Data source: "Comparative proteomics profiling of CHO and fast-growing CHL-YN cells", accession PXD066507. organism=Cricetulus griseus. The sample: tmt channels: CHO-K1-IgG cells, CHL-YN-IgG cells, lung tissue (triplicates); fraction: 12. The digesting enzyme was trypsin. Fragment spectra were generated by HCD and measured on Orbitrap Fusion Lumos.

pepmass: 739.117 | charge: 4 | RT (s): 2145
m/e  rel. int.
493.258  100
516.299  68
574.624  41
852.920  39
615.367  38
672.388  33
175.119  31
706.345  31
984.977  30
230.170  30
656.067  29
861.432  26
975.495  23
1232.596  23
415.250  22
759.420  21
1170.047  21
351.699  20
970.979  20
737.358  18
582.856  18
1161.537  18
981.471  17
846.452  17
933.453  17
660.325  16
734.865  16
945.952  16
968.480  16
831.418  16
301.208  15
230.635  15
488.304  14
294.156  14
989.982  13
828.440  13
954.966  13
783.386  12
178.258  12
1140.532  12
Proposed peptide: [TMT6plex]-ANTVGSSEAGEPGRPEAEPGELERER [0.99]
Modified residues: a TMT 6/10/11-plex tag on the N-terminus
Chemical formula: C118[13C]4H198N37[15N]O47
Monoisotopic mass: 2952.4376 Da
Matched intensity: 81%
Organism: Cricetulus griseus
Precursor neutral mass: 2952.439 Da
Ions assigned: y(1) = 175.119; whole tag = 230.170; y(3)^2+ = 230.635; b(1) = 301.208; y(5)^2+ = 351.699; b(2) = 415.250; a(3) = 488.304; y(8)^2+ = 493.258; b(3) = 516.299; y(15)^3+ = 574.624; b(4) = 615.367; y(18)^3+ = 660.325; b(5) = 672.388; y(12)^2+ = 706.345; p-NH3^4+ = 734.865; b(6) = 759.420; b(7)-H2O = 828.440; b(7) = 846.452; y(15)-NH3^2+ = 852.920; y(15)^2+ = 861.432; y(17)-NH3^2+ = 945.952; y(8)-NH3 = 968.480; b(8) = 975.495; y(18)-NH3^2+ = 981.471; b(18)^2+ = 984.977; y(18)^2+ = 989.982; y(22)-NH3^2+ = 1161.537; y(22)^2+ = 1170.047; b(11) = 1232.596